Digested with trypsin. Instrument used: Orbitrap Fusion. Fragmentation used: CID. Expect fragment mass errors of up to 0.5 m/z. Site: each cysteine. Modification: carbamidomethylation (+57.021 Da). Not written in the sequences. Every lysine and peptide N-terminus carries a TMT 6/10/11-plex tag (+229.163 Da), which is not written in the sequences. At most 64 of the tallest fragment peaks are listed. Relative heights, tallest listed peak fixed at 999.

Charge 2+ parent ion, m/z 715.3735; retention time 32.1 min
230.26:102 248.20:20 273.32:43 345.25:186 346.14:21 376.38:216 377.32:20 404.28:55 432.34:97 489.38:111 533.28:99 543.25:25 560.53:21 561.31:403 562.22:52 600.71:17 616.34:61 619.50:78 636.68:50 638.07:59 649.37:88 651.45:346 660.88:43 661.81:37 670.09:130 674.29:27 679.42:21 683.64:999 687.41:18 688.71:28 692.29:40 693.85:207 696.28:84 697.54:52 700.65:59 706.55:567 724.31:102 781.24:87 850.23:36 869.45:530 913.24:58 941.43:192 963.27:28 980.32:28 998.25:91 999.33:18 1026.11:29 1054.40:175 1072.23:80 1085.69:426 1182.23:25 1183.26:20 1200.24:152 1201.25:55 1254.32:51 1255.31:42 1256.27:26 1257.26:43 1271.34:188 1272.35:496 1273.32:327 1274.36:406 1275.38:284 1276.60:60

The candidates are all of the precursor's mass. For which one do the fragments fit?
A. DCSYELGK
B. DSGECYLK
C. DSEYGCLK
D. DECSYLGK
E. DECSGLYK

(C)
Count the b and y ions that match: 5 for A, 9 for B, 15 for C, 5 for D and 5 for E.

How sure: firm
Explained peaks: 345.25 b(1) | 376.38 y(1) | 377.32 y(1) 13C | 404.28 a(2) | 432.34 b(2) | 489.38 y(2) | 533.28 a(3) | 543.25 b(3)-H2O | 561.31 b(3) | 562.22 b(3) 13C | 649.37 y(3) | 696.28 a(4) | 724.31 b(4) | 781.24 b(5) | 869.45 y(5) | 941.43 b(6) | 998.25 y(6) | 999.33 y(6) 13C | 1054.40 b(7) | 1085.69 y(7)